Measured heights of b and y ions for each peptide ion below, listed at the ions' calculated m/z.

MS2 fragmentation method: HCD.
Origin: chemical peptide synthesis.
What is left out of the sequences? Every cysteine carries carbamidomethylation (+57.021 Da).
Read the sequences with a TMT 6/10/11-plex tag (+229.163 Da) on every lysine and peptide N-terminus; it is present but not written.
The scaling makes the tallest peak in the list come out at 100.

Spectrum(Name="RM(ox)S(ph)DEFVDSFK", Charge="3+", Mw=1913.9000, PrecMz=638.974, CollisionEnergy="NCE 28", mz_values=[193.639,350.656,376.276,408.170,472.691,523.344,546.225,595.759,610.376,653.273,696.789,725.403,824.472,971.540,1100.583], intensity_values=[2,12,45,50,69,27,91,82,95,100,11,81,37,16,9], ann=["b1 2+","b3 2+","y1","b4 2+","b5 2+","y2","b6 2+","b7 2+","y3","b8 2+","b9 2+","y4","y5","y6","y7"])

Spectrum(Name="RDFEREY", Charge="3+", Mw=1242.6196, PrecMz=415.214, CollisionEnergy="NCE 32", mz_values=[182.081,193.639,251.153,324.687,389.208,467.225,596.267,743.336,858.363], intensity_values=[31,17,100,9,31,34,40,38,12], ann=["y1","b1 2+","b2 2+","b3 2+","b4 2+","y3","y4","y5","y6"])

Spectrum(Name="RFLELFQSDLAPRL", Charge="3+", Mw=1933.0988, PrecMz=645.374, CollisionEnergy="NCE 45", mz_values=[193.639,267.173,323.716,385.256,386.271,388.237,444.779,456.293,518.313,533.340,569.377,582.342,625.858,646.424,683.372,771.436,775.466,888.550,899.495,1035.619,1046.563,1365.736], intensity_values=[25,13,13,30,21,100,27,90,18,7,80,17,4,11,25,24,56,20,10,6,8,4], ann=["b1 2+","b2 2+","b3 2+","y3","b1","b4 2+","b5 2+","y4","b6 2+","b2","y5","b7 2+","b8 2+","b3","b9 2+","y7","b4","b5","y8","b6","y9","b9"])

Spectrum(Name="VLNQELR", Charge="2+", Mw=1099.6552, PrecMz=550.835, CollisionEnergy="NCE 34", mz_values=[175.119,288.203,329.239,417.246,442.323,545.304,556.366,659.347,684.424,772.431,813.467,926.551], intensity_values=[47,100,27,1,12,2,9,3,9,10,29,6], ann=["y1","y2","b1","y3","b2","y4","b3","y5","b4","y6","b5","b6"])

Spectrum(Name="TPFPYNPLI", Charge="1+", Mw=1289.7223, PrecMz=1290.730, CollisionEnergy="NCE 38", mz_values=[245.186,331.218,342.239,428.271,456.282,575.339,672.392,716.398,835.455,949.498,1046.551], intensity_values=[6,100,20,6,6,93,5,4,14,26,2], ann=["y2","b1","y3","b2","y4","b3","b4","y6","b5","b6","b7"])

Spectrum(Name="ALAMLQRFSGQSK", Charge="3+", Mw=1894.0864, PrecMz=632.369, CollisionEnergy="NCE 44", mz_values=[301.207,376.276,414.291,463.308,485.328,507.310,519.798,580.844,583.828,591.366,616.369,624.360,640.370,648.388,652.871,705.890,716.900,729.453,735.420,741.408,760.416,797.950,857.512,882.488], intensity_values=[87,39,58,46,100,11,3,2,3,9,88,1,4,26,2,3,4,28,30,8,2,9,13,21], ann=["b1","y1","b2","y2","b3","b7 2+","y7 2+","b8 2+","y8 2+","y3","b4","b9 2+","y9 2+","y4","b10 2+","y10 2+","b11 2+","b5","y5","y11 2+","b12 2+","y12 2+","b6","y6"])

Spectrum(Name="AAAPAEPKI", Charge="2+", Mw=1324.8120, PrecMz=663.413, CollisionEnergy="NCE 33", mz_values=[301.207,372.244,442.276,443.282,489.360,540.334,586.413,597.866,611.371,715.455,740.414,786.492,883.545,954.582,1025.619], intensity_values=[32,48,8,100,3,3,86,31,8,7,53,4,70,19,15], ann=["b1","b2","y6 2+","b3","y2","b4","y3","b8 2+","b5","y4","b6","y5","y6","y7","y8"])

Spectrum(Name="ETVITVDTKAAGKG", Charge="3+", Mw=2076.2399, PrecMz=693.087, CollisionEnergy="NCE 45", mz_values=[359.213,433.297,460.260,490.319,495.329,545.853,559.329,561.356,603.366,632.393,652.901,672.413,703.424,723.434,773.461,872.529,987.556,1088.604,1205.725], intensity_values=[82,14,100,34,4,33,85,37,4,36,4,50,5,8,28,6,18,4,5], ann=["b1","y2","b2","y3","y6 2+","y7 2+","b3","y4","y8 2+","y5","y9 2+","b4","y10 2+","b9 2+","b5","b6","b7","b8","y8"])

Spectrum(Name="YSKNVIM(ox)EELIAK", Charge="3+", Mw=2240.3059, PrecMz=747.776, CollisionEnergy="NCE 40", mz_values=[376.276,393.234,419.265,447.313,476.287,480.266,525.821,560.397,582.363,655.881,673.481,720.402,784.923,802.524,837.523,841.465,931.566,951.566,1050.635,1078.602,1163.719,1191.686,1866.045], intensity_values=[70,16,9,100,79,7,97,56,67,9,34,15,23,20,4,6,21,22,14,4,11,2,2], ann=["y1","b1","b3 2+","y2","b4 2+","b2","b5 2+","y3","b6 2+","b7 2+","y4","b8 2+","b9 2+","y5","b3","b10 2+","y6","b4","b5","y7","b6","y8","b12"])